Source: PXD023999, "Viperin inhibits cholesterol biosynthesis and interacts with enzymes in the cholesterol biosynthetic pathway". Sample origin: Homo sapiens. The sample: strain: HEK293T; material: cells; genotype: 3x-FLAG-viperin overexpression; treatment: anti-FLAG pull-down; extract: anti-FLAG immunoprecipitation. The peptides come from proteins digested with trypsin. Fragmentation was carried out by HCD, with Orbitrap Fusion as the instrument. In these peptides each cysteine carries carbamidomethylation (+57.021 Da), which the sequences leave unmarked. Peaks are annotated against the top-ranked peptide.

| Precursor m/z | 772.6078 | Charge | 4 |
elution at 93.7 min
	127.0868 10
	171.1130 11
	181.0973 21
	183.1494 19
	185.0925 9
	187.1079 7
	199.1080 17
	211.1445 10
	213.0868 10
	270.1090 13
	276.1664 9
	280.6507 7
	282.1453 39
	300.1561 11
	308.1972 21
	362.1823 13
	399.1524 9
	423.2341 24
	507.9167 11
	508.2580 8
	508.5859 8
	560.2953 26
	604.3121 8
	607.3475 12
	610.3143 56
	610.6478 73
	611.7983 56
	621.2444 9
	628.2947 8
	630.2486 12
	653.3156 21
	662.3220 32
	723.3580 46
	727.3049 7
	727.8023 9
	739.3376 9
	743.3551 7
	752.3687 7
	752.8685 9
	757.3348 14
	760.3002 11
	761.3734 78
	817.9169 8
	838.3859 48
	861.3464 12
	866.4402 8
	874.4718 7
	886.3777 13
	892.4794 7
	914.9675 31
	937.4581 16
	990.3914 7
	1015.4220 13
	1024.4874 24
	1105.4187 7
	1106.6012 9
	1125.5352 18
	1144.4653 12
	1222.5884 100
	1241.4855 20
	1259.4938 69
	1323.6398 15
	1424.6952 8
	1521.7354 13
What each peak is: [(276.17, "y2"), (423.23, "y3"), (560.30, "y4"), (280.65, "y4²⁺"), (723.36, "y5"), (362.18, "y5²⁺"), (838.39, "y6"), (937.46, "y7"), (1024.49, "y8"), (1125.54, "y9"), (1222.59, "y10"), (611.80, "y10²⁺"), (1323.64, "y11"), (662.32, "y11²⁺"), (1424.70, "y12"), (1521.74, "y13"), (761.37, "y13²⁺"), (507.92, "y13³⁺"), (817.92, "y14²⁺"), (866.44, "y15²⁺"), (914.97, "y16²⁺"), (610.31, "y16³⁺"), (270.11, "b3"), (399.15, "b4"), (628.29, "b6"), (757.33, "b7"), (886.38, "b8"), (1015.42, "b9"), (1144.47, "b10"), (1259.49, "b11"), (630.25, "b11²⁺"), (727.30, "b13²⁺"), (653.32, "y11-H2O²⁺"), (752.37, "y13-H2O²⁺"), (1241.49, "b11-H2O"), (621.24, "b11-H2O²⁺"), (127.09, "a2"), (171.11, "PT-CO internal"), (181.10, "PT-H2O internal"), (183.15, "PL-CO internal"), (185.09, "PD-CO internal"), (187.11, "SV internal"), (199.11, "PT internal"), (211.14, "PL internal"), (213.09, "PD internal"), (282.15, "PTT-H2O internal"), (300.16, "PTT internal"), (308.20, "PPL internal"), (607.35, "PPLPTT internal"), (610.65, "y16³⁺ 13C"), (727.80, "b13²⁺ 13C"), (752.87, "y13-H2O²⁺ 13C")]
What it could be:
1. GPDETKEEEEDPPLPTTPTSVN(+0.98)YHFTR - 0.99
Precursor mass error: +0.9 ppm
Bond coverage: 22 of 26
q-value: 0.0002
Organism: Homo sapiens